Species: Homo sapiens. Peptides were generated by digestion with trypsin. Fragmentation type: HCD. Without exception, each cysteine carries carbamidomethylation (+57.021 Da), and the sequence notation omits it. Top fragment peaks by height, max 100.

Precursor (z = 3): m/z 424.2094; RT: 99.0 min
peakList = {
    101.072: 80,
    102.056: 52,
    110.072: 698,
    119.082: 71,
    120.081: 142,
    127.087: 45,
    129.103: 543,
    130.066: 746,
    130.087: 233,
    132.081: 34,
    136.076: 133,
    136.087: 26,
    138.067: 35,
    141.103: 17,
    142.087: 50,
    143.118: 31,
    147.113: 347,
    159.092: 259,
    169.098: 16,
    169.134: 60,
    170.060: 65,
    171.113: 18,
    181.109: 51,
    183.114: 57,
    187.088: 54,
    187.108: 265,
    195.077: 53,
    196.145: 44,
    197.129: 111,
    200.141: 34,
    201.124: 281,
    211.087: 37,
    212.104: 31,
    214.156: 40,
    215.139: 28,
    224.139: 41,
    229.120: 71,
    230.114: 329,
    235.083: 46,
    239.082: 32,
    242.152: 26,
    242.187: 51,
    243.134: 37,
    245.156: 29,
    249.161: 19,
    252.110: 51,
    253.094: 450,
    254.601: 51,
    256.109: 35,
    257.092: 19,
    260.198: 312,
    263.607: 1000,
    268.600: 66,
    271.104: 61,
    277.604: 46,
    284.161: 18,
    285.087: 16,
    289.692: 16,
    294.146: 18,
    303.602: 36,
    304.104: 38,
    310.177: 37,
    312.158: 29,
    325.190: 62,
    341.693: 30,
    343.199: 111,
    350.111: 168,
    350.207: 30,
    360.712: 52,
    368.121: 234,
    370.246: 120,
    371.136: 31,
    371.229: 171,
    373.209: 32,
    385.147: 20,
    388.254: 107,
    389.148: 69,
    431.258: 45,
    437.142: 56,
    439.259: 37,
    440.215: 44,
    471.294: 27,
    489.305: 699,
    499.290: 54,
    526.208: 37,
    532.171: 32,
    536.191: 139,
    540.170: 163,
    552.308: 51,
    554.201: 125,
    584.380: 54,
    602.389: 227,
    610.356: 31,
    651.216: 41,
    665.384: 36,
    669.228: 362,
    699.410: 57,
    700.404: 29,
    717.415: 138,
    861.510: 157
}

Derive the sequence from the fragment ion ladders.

The precursor ion at m/z 424.2094 carries charge 3+, so its neutral mass is 1269.606 Da.

y ladder as read from the C-terminus, with water plus a proton (19.018) as the base:
y1 147.113: +128.095 = K
y2 260.198: +113.085 = L/I
y3 388.254: +128.056 = Q
y4 489.305: +101.051 = T
y5 602.389: +113.084 = L/I
y6 717.415: +115.026 = D
From the final y ion to the whole peptide (MH+): 553.20 = a gap that this step does not resolve

b ladder, read from the N-terminal end, beginning with a proton (1.007):
b2 253.094: +252.087 = a gap consistent with D + H
b3 368.121: +115.027 = a gap consistent with D
b4 554.201: +186.080 = W
b5 669.228: +115.027 = D

Sequence with mass gaps: {252.087}{115.027}WDLTQLK. L = Leu or Ile.

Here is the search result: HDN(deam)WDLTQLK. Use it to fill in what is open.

252.087 Da is HD, whose residues add up to 252.086.
115.027 Da is N(deam), whose residues add up to 115.027.
Total: 1269.599 Da calculated, 1269.606 Da from the precursor.

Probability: 99%
Matched peaks: Imm-Q at 101.072, Imm-H at 110.072, y1-H2O at 129.103, y1-NH3 at 130.087, y1 at 147.113, Imm-W at 159.092, int. LT-H2O at 197.129, int. DL-CO at 201.124, int. TQ-H2O at 212.104, int. QL-CO at 214.156, int. LT at 215.139, int. DL at 229.120, int. TQ at 230.114, b2-H2O at 235.083, int. QL at 242.152, y2-H2O at 242.187, y4 2+ at 245.156, b2 at 253.094, y2 at 260.198, b4-H2O 2+ at 268.600, b4 2+ at 277.604, int. LTQ-H2O at 325.190, int. LTQ at 343.199, b3-H2O at 350.111, y6-H2O 2+ at 350.207, b3 at 368.121, y3-H2O at 370.246, y3-NH3 at 371.229, y3 at 388.254, y4-H2O at 471.294, y4 at 489.305, a4 at 526.208, int. DN(deam)WD at 532.171, b4-H2O at 536.191, b4 at 554.201, y5-H2O at 584.380, y5 at 602.389, b5-H2O at 651.216, b5 at 669.228, y6-H2O at 699.410, y6 at 717.415